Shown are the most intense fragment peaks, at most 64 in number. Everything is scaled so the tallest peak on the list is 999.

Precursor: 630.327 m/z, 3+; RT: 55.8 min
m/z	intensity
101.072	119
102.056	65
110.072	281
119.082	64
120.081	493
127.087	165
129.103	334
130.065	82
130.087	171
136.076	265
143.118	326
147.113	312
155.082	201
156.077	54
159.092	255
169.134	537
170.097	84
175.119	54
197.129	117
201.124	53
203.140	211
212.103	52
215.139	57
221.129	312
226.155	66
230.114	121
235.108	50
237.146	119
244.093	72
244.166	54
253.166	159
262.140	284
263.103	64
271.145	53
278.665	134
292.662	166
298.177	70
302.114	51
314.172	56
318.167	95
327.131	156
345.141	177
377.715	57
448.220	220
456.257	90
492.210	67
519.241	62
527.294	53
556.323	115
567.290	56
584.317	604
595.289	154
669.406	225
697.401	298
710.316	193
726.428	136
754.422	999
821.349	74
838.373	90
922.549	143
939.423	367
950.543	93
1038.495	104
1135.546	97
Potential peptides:
  [Carbamidomethyl]-LREQLGPVTQDFWDK [low, 60%]
  LRE[Carbamidomethyl]QLGPVTQDFWDK [very low, 15%]
  something unlisted [very low, 25%]
Labelled peaks under the best match: 101.072 is imm Q, 102.056 is imm E, 120.081 is imm F, 127.087 is int(GP-CO), 129.103 is y1-H2O, 130.087 is y1-NH3, 143.118 is a1, 147.113 is y1, 155.082 is int(GP), 159.092 is imm W, 169.134 is int(PV-CO), 197.129 is int(PV), 201.124 is int(VT), 212.103 is int(TQ-H2O), 230.114 is int(TQ), 235.108 is int(DF-CO), 244.093 is int(QD), 262.140 is y2, 263.103 is int(DF), 292.662 is b4²⁺, 298.177 is int(PVT), 302.114 is int(WD), 327.131 is int(TQD-H2O), 345.141 is int(TQD), 377.715 is b6²⁺, 448.220 is y3, 456.257 is b3, 492.210 is int(TQDF), 527.294 is int(REQL), 556.323 is a4, 567.290 is b4-NH3, 584.317 is b4, 595.289 is y4, 669.406 is a5, 697.401 is b5, 710.316 is y5, 726.428 is a6, 754.422 is b6, 821.349 is y6-NH3, 838.373 is y6, 922.549 is a8, 939.423 is y7, 950.543 is b8, 1038.495 is y8, 1135.546 is y9

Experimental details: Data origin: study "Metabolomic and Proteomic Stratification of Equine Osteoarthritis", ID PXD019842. Sample from Equus caballus. The sample: material: synovial fluid; extract: ProteoMiner depleted. Enzymatic digestion was performed using trypsin. Instrument used: Q Exactive.